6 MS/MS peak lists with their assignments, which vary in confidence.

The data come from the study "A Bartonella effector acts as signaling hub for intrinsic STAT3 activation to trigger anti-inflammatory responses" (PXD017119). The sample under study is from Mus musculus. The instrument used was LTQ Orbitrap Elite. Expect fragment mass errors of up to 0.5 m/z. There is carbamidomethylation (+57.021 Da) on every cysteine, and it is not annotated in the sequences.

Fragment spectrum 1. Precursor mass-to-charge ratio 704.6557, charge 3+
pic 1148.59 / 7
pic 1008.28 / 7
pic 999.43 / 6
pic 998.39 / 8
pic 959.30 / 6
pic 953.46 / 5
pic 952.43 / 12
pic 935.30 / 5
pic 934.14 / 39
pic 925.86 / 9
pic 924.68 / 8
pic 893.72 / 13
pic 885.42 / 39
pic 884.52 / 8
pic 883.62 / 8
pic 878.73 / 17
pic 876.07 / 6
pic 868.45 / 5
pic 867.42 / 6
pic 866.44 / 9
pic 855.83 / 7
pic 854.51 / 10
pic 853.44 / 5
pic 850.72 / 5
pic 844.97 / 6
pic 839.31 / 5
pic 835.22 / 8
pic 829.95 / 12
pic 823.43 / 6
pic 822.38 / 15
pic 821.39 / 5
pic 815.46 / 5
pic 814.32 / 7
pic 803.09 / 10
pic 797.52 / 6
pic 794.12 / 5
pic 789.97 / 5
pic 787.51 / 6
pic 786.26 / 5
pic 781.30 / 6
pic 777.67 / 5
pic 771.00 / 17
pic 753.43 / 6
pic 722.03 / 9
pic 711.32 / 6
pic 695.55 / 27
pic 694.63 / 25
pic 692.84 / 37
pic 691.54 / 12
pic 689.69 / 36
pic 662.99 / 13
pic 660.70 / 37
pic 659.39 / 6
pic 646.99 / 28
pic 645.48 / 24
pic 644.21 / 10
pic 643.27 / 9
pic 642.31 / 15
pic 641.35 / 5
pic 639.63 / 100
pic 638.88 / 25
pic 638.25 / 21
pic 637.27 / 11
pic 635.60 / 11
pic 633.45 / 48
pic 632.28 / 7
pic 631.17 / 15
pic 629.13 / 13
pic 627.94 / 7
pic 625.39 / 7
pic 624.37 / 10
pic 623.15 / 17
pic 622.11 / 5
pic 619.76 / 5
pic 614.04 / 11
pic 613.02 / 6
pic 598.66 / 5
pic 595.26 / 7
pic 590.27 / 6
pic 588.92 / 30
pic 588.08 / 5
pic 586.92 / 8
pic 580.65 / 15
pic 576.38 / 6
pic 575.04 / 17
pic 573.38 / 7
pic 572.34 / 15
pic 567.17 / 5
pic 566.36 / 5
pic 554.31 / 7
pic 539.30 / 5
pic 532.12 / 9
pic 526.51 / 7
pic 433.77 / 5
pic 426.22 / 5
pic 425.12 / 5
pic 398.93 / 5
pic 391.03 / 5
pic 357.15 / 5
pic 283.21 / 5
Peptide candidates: {"PMQSKPQS[+79.9663]PVIQATAGS[+79.9663]PK": 0.95}
Protein match: Brefeldin A-inhibited guanine nucleotide-exchange protein 2 (Arfgef2, A2A5R2); Residues: 211-229; Organism: Mus musculus; Precursor neutral mass: 2110.945 Da
Matched peaks: y14 2+ at 771.00, y11 2+ at 575.04, y16 2+ at 878.73, y8-NH3 at 822.38, b5 at 572.34, y17-H3PO4 2+ at 893.72, y9 at 952.43, b11 2+ at 637.27, y9-H3PO4 at 854.51, b8-H3PO4 at 866.44, y14-H3PO4 2+ or y13 2+ at 722.03, b10-H3PO4 2+ at 532.12, b17-H2O 2+ at 925.86, y15 2+ at 835.22, b5 isotope at 573.38, y11 at 1148.59, b5-H2O at 554.31, b7 at 797.52, y7 at 711.32, b8-H3PO4 isotope at 867.42, b14 2+ at 787.51, y8-NH3 isotope at 823.43, y5 at 539.30, b3 at 357.15, y8 at 839.31, y8-H2O at 821.39, b8-H3PO4 2+ at 433.77

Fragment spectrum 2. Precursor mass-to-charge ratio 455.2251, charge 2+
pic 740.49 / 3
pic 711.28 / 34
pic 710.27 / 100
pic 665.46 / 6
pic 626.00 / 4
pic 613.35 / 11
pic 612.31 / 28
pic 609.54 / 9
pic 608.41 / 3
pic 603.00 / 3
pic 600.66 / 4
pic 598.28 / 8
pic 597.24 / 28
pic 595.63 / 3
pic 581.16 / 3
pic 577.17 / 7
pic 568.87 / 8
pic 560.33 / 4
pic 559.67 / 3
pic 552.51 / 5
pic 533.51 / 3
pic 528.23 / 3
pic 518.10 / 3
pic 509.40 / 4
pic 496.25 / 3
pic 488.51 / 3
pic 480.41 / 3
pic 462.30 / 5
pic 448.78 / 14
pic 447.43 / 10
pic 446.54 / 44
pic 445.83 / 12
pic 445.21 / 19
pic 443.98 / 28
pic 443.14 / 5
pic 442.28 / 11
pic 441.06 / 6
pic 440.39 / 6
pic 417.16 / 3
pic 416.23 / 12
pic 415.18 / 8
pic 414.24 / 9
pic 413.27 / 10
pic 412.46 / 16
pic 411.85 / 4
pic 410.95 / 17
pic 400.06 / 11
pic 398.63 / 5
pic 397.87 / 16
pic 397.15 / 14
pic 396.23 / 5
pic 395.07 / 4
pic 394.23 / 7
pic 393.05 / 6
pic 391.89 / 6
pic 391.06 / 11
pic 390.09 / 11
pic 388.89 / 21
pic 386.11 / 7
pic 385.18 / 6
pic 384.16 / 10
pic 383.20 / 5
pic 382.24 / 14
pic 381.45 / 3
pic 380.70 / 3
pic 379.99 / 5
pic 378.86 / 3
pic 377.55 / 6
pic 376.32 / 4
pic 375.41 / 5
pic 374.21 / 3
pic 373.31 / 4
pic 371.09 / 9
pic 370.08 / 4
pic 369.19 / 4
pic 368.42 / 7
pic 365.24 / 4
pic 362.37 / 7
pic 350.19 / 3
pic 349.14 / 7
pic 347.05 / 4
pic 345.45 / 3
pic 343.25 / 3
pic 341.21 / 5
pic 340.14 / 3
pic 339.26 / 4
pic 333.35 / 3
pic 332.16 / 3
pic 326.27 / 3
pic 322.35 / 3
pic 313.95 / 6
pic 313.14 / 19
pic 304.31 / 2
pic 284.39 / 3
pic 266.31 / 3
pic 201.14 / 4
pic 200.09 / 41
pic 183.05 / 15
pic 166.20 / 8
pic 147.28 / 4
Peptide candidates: {"AQLSPS[+79.9663]VK": 0.55, "AQLS[+79.9663]PSVK": 0.45}
Protein match: Biorientation of chromosomes in cell division protein 1-like 1 (Bod1l, E9Q6J5); Residues: 2997-3004; Organism: Mus musculus; Precursor neutral mass: 908.436 Da
Matched peaks, assuming the first: y6 at 710.27, prec-H2O 2+ at 446.54, b2 at 200.09, y6 isotope at 711.28, y5 at 597.24, y6-H3PO4 at 612.31, b3 at 313.14, b2-NH3 at 183.05, b4-H2O at 382.24, y6-H3PO4 isotope at 613.35, b4 at 400.06, y5 isotope at 598.28, y7-H3PO4 at 740.49

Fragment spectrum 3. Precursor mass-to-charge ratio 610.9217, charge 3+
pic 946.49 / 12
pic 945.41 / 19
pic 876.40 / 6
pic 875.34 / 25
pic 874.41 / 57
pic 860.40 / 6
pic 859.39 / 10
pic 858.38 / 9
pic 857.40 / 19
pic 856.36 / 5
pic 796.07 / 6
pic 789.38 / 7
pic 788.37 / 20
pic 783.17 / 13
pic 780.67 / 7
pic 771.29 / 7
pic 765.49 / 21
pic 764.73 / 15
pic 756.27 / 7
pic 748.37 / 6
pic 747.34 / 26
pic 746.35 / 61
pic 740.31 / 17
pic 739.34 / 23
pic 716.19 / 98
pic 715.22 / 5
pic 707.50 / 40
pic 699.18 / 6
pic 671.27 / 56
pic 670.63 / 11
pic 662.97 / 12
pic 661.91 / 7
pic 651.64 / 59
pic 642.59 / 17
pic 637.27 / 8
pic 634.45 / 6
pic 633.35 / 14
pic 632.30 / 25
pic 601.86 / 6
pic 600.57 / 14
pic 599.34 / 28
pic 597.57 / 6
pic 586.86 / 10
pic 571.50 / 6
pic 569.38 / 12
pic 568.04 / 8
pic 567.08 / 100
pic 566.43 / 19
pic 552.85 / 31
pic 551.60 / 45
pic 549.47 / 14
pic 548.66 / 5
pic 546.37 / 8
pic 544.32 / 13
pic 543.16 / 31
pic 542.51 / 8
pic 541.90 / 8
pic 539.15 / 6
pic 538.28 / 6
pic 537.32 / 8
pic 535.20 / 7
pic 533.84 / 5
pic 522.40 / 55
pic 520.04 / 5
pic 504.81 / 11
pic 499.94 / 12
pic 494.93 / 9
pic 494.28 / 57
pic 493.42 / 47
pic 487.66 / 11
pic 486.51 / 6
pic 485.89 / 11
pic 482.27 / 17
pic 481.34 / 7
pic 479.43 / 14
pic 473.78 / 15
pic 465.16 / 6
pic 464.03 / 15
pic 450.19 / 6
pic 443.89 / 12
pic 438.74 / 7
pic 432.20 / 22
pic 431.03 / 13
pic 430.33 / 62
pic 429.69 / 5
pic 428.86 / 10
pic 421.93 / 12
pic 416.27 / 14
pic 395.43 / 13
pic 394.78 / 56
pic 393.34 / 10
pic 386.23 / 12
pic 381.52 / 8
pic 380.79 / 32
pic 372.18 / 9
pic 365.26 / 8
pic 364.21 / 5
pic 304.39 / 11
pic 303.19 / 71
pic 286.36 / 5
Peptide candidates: {"S[+79.9663]VSHGSNHAQNAEEQR": 0.75, "SVS[+79.9663]HGSNHAQNAEEQR": 0.20}
Protein match: Protein PRRC2C (Prrc2c, Q3TLH4); Residues: 899-914; Organism: Mus musculus; Precursor neutral mass: 1829.743 Da
Matched peaks, assuming the first: y2 at 303.19, b9-H3PO4 2+ at 430.33, y6 at 746.35, b10-H3PO4 2+ at 494.28, y7 at 874.41, y12 2+ at 671.27, b8-H3PO4 2+ at 394.78, y14 3+ at 522.40, y13 3+ at 493.42, b11-H3PO4 2+ at 551.60, b10 2+ at 543.16, b15 3+ at 552.85, y6 isotope at 747.34, y5 at 632.30, y7 isotope at 875.34, y13 2+ at 739.34, y3 at 432.20, b8-H3PO4 at 788.37, y7-NH3 at 857.40, y8 at 945.41, y11 2+ at 642.59, b14 2+ at 764.73, b9 2+ at 479.43, y8 isotope at 946.49, b8 2+ at 443.89, b9-H3PO4 at 859.39, b12-H3PO4 2+ at 586.86, y7-NH3 isotope at 858.38, y9 2+ at 541.90, b6-H3PO4 at 537.32, b8-H3PO4 isotope at 789.38, b9-H3PO4 isotope at 860.40, b5-H3PO4 at 450.19, y7-H2O at 856.36

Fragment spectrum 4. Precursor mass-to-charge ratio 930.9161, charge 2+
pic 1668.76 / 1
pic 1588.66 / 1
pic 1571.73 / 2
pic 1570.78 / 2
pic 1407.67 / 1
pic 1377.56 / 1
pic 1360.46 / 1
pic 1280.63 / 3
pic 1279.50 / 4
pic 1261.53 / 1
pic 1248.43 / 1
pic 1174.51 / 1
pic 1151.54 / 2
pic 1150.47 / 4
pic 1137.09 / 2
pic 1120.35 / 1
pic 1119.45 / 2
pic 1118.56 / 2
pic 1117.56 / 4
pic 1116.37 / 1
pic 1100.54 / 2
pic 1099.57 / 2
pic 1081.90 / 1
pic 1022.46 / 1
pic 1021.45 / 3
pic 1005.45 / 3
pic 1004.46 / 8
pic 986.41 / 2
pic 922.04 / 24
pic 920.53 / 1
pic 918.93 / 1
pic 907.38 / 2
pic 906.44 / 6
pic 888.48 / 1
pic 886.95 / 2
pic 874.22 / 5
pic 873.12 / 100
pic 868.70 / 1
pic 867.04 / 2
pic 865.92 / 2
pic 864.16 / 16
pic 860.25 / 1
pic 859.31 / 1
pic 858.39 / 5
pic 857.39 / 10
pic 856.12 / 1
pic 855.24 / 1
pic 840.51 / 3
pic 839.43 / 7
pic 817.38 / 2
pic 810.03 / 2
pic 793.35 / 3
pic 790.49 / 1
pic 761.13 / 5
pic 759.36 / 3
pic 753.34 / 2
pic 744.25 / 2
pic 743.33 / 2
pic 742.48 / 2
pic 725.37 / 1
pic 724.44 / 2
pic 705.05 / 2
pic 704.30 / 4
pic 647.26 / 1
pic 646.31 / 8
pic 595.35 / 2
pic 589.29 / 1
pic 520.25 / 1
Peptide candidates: {"ELLKEEDFLGS[+79.9663]TEDR": 0.75, "ELLKEEDFLGST[+79.9663]EDR": 0.20}
Protein match: Macrophage receptor MARCO (Marco, Q60754); Residues: 5-19; Organism: Mus musculus; Precursor neutral mass: 1859.818 Da
Matched peaks, assuming the first: prec-H2O 2+ at 922.04, b7 or y7 at 857.39, b8 or y8 at 1004.46, y6-H3PO4 at 646.31, b7-H2O at 839.43, y8-H3PO4 at 906.44, b9 at 1117.56, y11-H3PO4 at 1279.50, y12-H3PO4 2+ at 704.30, y10-H3PO4 at 1150.47, y11-H3PO4 isotope at 1280.63, y9-H3PO4 at 1021.45, y7-H3PO4 at 759.36, y6 at 744.25, y9 at 1119.45, y8-H3PO4 isotope at 907.38, b9 isotope at 1118.56, b9-H2O at 1099.57, b6-H2O at 724.44, b5-H2O at 595.35, b13 at 1571.73, y10-H3PO4 isotope at 1151.54, y6-H3PO4 isotope at 647.26, y4 at 520.25, y9 isotope at 1120.35, y12-H3PO4 at 1407.67, y5-H3PO4 at 589.29, b14-H3PO4 at 1588.66, y9-H3PO4 isotope at 1022.46

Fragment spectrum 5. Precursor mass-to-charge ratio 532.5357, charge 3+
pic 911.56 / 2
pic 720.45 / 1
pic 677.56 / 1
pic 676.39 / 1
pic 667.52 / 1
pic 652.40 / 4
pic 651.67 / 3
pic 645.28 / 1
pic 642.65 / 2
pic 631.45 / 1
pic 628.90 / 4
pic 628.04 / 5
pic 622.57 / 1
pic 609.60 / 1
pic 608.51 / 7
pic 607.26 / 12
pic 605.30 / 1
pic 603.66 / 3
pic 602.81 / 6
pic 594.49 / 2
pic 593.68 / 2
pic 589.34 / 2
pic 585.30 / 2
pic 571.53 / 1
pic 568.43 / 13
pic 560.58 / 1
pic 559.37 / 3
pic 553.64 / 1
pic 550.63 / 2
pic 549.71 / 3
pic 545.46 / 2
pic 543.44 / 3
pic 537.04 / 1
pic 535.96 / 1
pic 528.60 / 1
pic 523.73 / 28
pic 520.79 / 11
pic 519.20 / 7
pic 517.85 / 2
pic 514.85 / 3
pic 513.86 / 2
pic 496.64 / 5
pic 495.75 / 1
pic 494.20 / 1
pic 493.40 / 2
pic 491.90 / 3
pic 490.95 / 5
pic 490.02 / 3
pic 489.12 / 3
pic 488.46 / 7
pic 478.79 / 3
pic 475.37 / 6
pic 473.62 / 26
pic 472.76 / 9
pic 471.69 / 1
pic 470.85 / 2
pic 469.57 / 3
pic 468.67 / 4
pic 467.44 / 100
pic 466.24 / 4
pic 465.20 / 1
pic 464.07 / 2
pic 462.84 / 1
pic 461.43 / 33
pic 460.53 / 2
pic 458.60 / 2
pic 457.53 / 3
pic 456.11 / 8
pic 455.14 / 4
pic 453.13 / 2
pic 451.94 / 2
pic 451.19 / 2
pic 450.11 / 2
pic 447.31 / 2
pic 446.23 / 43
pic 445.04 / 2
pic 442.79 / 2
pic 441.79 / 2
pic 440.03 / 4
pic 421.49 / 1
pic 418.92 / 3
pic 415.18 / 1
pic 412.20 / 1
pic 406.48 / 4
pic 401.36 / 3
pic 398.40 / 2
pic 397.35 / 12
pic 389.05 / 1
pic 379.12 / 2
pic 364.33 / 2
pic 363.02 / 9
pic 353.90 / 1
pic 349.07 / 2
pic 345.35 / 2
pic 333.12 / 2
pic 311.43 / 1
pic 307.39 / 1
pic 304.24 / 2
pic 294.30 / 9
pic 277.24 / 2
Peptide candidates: {"RHSHS[+79.9663]HS[+79.9663]PM[+15.9949]STR": 0.65, "RHS[+79.9663]HSHS[+79.9663]PM[+15.9949]STR": 0.25}
Protein match: Transformer-2 protein homolog beta (Tra2b, P62996); Residues: 93-104; Organism: Mus musculus; Precursor neutral mass: 1594.585 Da
Matched peaks, assuming the first: b7-H3PO4 2+ at 446.23, b9-H3PO4 2+ at 568.43, y5 at 607.26, b5-H3PO4 2+ or b2 at 294.30, y7 2+ at 456.11

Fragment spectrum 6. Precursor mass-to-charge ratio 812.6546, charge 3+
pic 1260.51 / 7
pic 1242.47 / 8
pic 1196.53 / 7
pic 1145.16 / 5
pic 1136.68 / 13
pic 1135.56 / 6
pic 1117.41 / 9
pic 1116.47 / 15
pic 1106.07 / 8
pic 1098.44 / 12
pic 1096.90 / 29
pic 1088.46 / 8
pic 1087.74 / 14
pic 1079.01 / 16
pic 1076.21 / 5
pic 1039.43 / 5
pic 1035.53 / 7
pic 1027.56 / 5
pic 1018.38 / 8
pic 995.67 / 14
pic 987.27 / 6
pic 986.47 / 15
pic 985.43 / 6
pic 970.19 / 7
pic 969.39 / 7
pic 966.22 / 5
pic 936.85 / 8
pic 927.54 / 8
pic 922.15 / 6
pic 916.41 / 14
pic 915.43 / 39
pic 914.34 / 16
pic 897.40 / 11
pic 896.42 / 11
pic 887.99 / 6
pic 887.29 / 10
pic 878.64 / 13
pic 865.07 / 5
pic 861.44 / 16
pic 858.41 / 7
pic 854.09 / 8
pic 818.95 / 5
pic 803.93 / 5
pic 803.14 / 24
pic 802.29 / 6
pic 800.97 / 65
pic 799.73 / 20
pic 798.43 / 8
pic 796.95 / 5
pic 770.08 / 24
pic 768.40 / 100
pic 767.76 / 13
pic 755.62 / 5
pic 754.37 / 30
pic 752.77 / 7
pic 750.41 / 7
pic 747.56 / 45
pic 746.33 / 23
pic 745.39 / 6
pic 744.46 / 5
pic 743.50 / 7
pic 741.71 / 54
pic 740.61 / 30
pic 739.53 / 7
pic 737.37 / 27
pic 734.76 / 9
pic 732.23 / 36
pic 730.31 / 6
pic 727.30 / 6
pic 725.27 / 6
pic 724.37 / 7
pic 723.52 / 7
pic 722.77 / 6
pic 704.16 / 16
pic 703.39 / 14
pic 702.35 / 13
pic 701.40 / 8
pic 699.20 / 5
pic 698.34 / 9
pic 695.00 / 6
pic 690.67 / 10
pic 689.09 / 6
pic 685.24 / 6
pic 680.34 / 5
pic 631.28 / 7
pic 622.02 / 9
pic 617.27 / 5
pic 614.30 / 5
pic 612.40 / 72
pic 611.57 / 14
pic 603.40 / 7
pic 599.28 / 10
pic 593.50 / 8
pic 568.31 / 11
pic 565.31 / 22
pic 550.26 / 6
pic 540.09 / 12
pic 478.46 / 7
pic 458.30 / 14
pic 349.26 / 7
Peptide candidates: {"ERDSELSDS[+79.9663]DSGYGVGHSESDK": 0.75, "ERDSELS[+79.9663]DSDSGYGVGHSESDK": 0.20}
Protein match: E3 ubiquitin-protein ligase UHRF1 (Uhrf1, Q8VDF2); Residues: 85-106; Organism: Mus musculus; Precursor neutral mass: 2434.942 Da
Matched peaks, assuming the first: y9 at 915.43, y5 at 565.31, y17-H3PO4 2+ at 861.44, b8-H2O at 914.34, b20-H2O 2+ at 1079.01, b10-H3PO4 at 1116.47, b19-H3PO4 2+ at 995.67, y9 isotope at 916.41, y6 at 702.35, y9-H2O at 897.40, y11 2+ at 568.31, b17-H3PO4 2+ at 887.29, b5-H2O at 599.28, b10-H3PO4 isotope at 1117.41, y19 2+ at 1018.38, b17 2+ at 936.85, y3 at 349.26, y8 at 858.41, b12-H3PO4 at 1260.51, y19-H3PO4 2+ at 969.39, b6 at 730.31, y11 at 1135.56, b16-H3PO4 2+ at 818.95, b5 at 617.27